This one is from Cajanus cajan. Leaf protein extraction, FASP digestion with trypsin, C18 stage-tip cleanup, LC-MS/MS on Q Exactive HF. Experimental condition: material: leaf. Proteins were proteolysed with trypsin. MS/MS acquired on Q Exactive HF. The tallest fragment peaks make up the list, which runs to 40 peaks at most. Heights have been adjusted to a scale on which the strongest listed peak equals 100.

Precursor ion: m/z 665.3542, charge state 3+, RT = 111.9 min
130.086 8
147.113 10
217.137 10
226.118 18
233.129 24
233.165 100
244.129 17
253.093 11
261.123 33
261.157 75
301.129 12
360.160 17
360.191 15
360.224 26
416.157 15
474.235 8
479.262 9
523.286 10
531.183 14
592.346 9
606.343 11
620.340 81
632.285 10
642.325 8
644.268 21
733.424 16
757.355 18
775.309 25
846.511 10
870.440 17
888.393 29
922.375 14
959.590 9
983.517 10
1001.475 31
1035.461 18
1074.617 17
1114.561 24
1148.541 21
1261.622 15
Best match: LFMLDYHDILLPYVNK 99%
Modified residues: none
Chemical formula: C96H144N20O24S
Error: +1.2 ppm
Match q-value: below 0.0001
Source protein: Lipoxygenase (KK1_021867, A0A151TMJ6)
Residues: 469-484
Annotation: y1-NH3 at 130.086; y1 at 147.113; int(PY-CO) at 233.129; a2 at 233.165; y2-NH3 at 244.129; int(HD) at 253.093; int(PY) at 261.123; b2 at 261.157; int(YH) at 301.129; int(MLD) at 360.160; int(PYV) at 360.191; y3 at 360.224; int(DYH) at 416.157; int(PYVN) at 474.235; int(HDIL) at 479.262; y4 at 523.286; int(DYHD) at 531.183; y10^2+ at 606.343; y5 at 620.340; y6 at 733.424; y7 at 846.511; y8 at 959.590; b8 at 1035.461; y9 at 1074.617; b9 at 1148.541; b10 at 1261.622